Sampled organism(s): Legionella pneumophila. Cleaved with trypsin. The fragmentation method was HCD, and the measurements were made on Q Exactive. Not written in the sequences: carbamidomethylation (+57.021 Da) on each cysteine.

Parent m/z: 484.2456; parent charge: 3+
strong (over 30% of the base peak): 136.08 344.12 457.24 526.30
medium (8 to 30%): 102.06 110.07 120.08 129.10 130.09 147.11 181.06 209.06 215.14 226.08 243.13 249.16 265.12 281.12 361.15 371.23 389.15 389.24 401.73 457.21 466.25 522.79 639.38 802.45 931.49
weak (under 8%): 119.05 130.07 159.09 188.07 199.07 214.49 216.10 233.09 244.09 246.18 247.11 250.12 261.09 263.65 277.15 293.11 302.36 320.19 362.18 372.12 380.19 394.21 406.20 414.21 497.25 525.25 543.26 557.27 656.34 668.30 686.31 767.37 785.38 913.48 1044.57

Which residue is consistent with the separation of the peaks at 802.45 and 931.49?
Gap 129.04: glutamate (E), residue mass 129.04.

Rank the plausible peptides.
ENYLEYLHE[Methyl]VK (90%)

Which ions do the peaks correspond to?
a1	102.06
imm(H)	110.07
y1-H2O	129.10
y1-NH3	130.09
imm(Y)	136.08
y1	147.11
int LE-CO	215.14
a2	216.10
b2-H2O	226.08
int LE	243.13
b2	244.09
y2	246.18
int YL-CO	249.16
y4²⁺	263.65
int EY-CO	265.12
int YL	277.15
int HE[Methyl]	281.12
int EY	293.11
y5²⁺	320.19
int HE[Methyl]V-H2O	362.18
y3-H2O	371.23
int HE[Methyl]V	380.19
b3-H2O	389.15
y3	389.24
int LHE[Methyl]	394.21
y6²⁺	401.73
int YLE	406.20
int YLH	414.21
y7-H2O²⁺	457.24
y7²⁺	466.25
y8²⁺	522.79
y4	526.30
int EYLH	543.26
int YLHE[Methyl]	557.27
y5	639.38
y6	802.45
y7-H2O	913.48
y7	931.49
y8	1044.57

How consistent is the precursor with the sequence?
The error is +0.7 ppm relative to the theoretical m/z of 484.2453.

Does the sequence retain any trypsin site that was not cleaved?
None were missed.

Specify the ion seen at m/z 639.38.
You are looking at y5 at m/z 639.38, which corresponds to the last 5 residues (LHEVK), charge 1+.

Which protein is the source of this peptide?
Acyltransferase (JBK99_02175, A0A128GNA1), residues 67 to 77; it is shared, with other genes numbering 3.